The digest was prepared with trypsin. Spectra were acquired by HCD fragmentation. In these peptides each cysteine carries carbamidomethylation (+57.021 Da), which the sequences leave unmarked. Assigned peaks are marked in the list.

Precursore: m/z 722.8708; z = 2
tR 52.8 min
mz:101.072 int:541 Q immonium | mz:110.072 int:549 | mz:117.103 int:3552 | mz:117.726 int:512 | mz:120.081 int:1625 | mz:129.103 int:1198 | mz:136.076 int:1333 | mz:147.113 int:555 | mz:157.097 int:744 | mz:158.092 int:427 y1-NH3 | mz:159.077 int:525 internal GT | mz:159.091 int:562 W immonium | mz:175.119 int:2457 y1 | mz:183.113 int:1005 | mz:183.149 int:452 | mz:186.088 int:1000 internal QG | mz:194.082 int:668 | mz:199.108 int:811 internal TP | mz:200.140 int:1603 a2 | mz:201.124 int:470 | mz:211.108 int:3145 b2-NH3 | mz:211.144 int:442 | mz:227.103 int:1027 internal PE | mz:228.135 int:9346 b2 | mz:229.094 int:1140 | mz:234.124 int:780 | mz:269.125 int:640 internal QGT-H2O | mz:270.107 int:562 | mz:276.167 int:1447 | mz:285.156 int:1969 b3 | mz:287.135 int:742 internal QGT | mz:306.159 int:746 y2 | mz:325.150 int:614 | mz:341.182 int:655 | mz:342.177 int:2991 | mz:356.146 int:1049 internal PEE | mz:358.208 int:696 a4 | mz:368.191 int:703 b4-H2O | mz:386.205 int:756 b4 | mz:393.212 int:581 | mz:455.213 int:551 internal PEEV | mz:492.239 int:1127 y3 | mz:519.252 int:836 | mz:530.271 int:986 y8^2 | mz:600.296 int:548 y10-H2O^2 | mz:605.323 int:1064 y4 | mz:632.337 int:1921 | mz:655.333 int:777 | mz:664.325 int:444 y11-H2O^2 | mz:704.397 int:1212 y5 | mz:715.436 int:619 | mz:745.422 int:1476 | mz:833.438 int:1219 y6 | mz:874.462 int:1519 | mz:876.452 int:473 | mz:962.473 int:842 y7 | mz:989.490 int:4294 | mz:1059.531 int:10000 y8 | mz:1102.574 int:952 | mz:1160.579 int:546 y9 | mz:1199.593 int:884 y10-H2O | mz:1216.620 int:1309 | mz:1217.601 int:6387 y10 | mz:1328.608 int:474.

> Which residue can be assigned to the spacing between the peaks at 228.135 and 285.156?
A gap of 57.021 fits glycine (G), residue mass 57.021.

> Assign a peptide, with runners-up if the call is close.
VQGTPEEVLWMR
Match confidence: 0.99

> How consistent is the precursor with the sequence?
The theoretical m/z is 722.8663, which gives an error of +6.2 ppm.

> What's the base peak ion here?
For m/z 1059.531, the assignment is y8: the last 8 residues (PEEVLWMR), charge 1+.

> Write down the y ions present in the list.
y1, y2, y3, y4, y5, y6, y7, y8, y9 and y10.